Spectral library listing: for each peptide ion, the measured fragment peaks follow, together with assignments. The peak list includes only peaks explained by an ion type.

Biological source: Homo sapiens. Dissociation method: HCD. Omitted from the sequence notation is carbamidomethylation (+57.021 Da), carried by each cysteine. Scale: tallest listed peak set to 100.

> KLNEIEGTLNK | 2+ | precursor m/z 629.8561
{87.056, 3} <immonium N>
{101.108, 6} <a1>
{102.056, 2} <immonium E>
{129.103, 100} <y1-H2O>
{130.086, 9} <y1-NH3>
{147.113, 17} <y1>
{214.193, 1} <a2>
{224.176, 4} <b2-H2O>
{225.160, 2} <b2-NH3>
{228.135, 4} <int LN>
{242.186, 8} <b2>
{243.146, 1} <y2-H2O>
{244.093, 3} <int NE>
{244.129, 8} <y2-NH3>
{261.156, 21} <y2>
{339.202, 4} <b3-NH3>
{356.227, 2} <b3>
{357.176, 5} <int LNE>
{374.240, 6} <y3>
{467.262, 2} <b4-H2O>
{468.249, 4} <b4-NH3>
{485.272, 4} <b4>
{532.310, 11} <y5>
{570.364, 2} <a5>
{598.361, 6} <b5>
{620.852, 13} <p-H2O++>
{621.344, 26} <p-NH3++>
{643.340, 1} <y6-H2O>
{661.353, 13} <y6>
{727.393, 6} <b6>
{774.437, 13} <y7>
{784.425, 1} <b7>
{867.458, 3} <b8-H2O>
{885.469, 9} <b8>
{903.472, 5} <y8>
{980.544, 3} <b9-H2O>
{981.533, 3} <b9-NH3>
{998.555, 9} <b9>
{1000.494, 4} <y9-NH3>
{1017.522, 32} <y9>
{1112.596, 7} <b10>
{1113.584, 9} <y10-NH3>
{1130.607, 19} <y10>
Assignment confidence: firm, 99%

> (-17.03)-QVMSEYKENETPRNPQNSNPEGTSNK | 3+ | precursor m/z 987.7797
{129.102, 27} <y1-H2O>
{130.086, 6} <y1-NH3>
{147.112, 8} <y1>
{199.071, 16} <int SE-H2O>
{217.081, 9} <int SE>
{226.117, 7} <int PQ>
{261.155, 18} <y2>
{342.146, 24} <b3>
{348.188, 20} <y3>
{411.168, 17} <b4-H2O>
{429.177, 13} <b4>
{449.234, 7} <y4>
{506.255, 32} <y5>
{540.211, 33} <b5-H2O>
{558.223, 15} <b5>
{636.790, 8} <y12++>
{715.326, 10} <y7-NH3>
{721.279, 12} <b6>
{732.351, 43} <y7>
{788.356, 11} <b13++>
{820.389, 57} <y15++>
{845.380, 21} <b14++>
{870.916, 40} <y16++>
{874.062, 16} <y23+++>
{917.746, 9} <y24+++>
{918.076, 21} <y24+++ isotope>
{933.423, 14} <y9>
{935.436, 11} <y17++>
{935.935, 16} <y17++ isotope>
{957.934, 9} <b16++>
{978.427, 18} <b8>
{981.779, 49} <p-H2O+++>
{982.109, 100} <p-NH3+++>
{992.458, 27} <y18++>
{1014.949, 10} <b17++>
{1047.978, 10} <y19-H2O++>
{1048.483, 14} <y19-H2O++ isotope>
{1056.978, 53} <y19++>
{1106.983, 12} <b19-NH3++>
{1112.506, 9} <y20-NH3++>
{1115.493, 49} <b19++>
{1121.019, 28} <y20++>
{1194.048, 9} <y21-NH3++>
{1202.554, 28} <y21++>
{1221.513, 14} <b10>
{1228.547, 12} <b21++>
{1272.580, 15} <y12>
{1299.052, 6} <b23-NH3++>
{1310.607, 14} <y23++>
{1322.570, 8} <b11>
{1408.113, 6} <b25++>
Assignment confidence: firm, 99%

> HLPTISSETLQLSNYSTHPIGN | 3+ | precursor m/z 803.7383
{110.071, 48} <immonium H>
{133.061, 18} <y1>
{136.075, 46} <immonium Y>
{190.083, 16} <y2>
{223.156, 60} <a2>
{251.150, 100} <b2>
{400.220, 49} <y4>
{424.222, 19} <b8-H2O++>
{474.745, 53} <b9-H2O++>
{483.749, 33} <b9++>
{531.283, 41} <b10-H2O++>
{562.334, 31} <b5>
{725.359, 57} <y7>
{865.435, 18} <b8>
{888.420, 17} <y8>
{948.484, 55} <b9-H2O>
{966.487, 60} <b9>
{1002.468, 30} <y9>
{1072.480, 16} <y10-NH3>
{1079.564, 17} <b10>
{1089.498, 84} <y10>
{1202.586, 17} <y11>
{1207.630, 41} <b11>
Assignment confidence: firm, 99%

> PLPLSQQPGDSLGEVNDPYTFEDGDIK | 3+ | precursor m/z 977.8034
{129.102, 6} <y1-H2O>
{147.113, 13} <y1>
{183.149, 15} <a2>
{187.072, 8} <int GE>
{211.144, 17} <b2>
{213.088, 9} <int DP>
{260.197, 23} <y2>
{270.109, 12} <int PGD>
{298.177, 7} <int PLS>
{308.197, 9} <b3>
{329.146, 10} <int VND>
{357.139, 6} <int PGDS>
{421.282, 14} <b4>
{432.245, 20} <y4>
{527.246, 6} <int PGDSLG>
{547.273, 18} <y5>
{554.293, 33} <int PLSQQ>
{583.774, 8} <y10-H2O++>
{592.778, 34} <y10++>
{618.361, 7} <b6-H2O>
{636.374, 19} <b6>
{676.315, 22} <y6>
{746.418, 11} <b7-H2O>
{764.431, 84} <b7>
{823.385, 35} <y7>
{924.432, 33} <y8>
{1033.527, 11} <b10>
{1075.982, 7} <y20-NH3++>
{1084.495, 13} <y20++>
{1087.491, 15} <y9>
{1102.552, 7} <b11-H2O>
{1120.565, 11} <b11>
{1166.546, 7} <y10-H2O>
{1184.547, 100} <y10>
{1233.647, 8} <b12>
{1299.571, 24} <y11>
{1413.615, 36} <y12>
{1419.706, 15} <b14>
{1512.686, 8} <y13>
{1513.693, 8} <y13 isotope>
Assignment confidence: firm, 99%

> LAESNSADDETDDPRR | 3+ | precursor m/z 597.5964
{102.055, 12} <immonium E>
{112.087, 4} <immonium R-NH3>
{157.133, 68} <a2>
{158.092, 4} <y1-NH3>
{173.092, 8} <int AE-CO>
{175.118, 56} <y1>
{185.128, 51} <b2>
{199.070, 5} <int ES-H2O>
{201.086, 9} <int AE>
{202.081, 7} <int SN>
{214.639, 37} <y3++>
{217.081, 4} <int ES>
{254.161, 7} <int PR>
{410.261, 9} <y3-H2O>
{411.245, 12} <y3-NH3>
{428.271, 100} <y3>
{444.710, 15} <y7++>
{502.223, 22} <y8++>
{543.299, 15} <y4>
{559.735, 9} <y9++>
{560.238, 10} <y9++ isotope>
{595.254, 13} <y10++>
{638.770, 14} <y11++>
{687.282, 5} <y12-NH3++>
{695.790, 10} <y12++>
{739.308, 27} <y13++>
{794.826, 10} <y14-H2O++>
{795.327, 12} <y14-H2O++ isotope>
{803.830, 25} <y14++>
{830.838, 4} <y15-NH3++>
{839.346, 20} <y15++>
{888.409, 4} <y7>
Assignment confidence: firm, 99%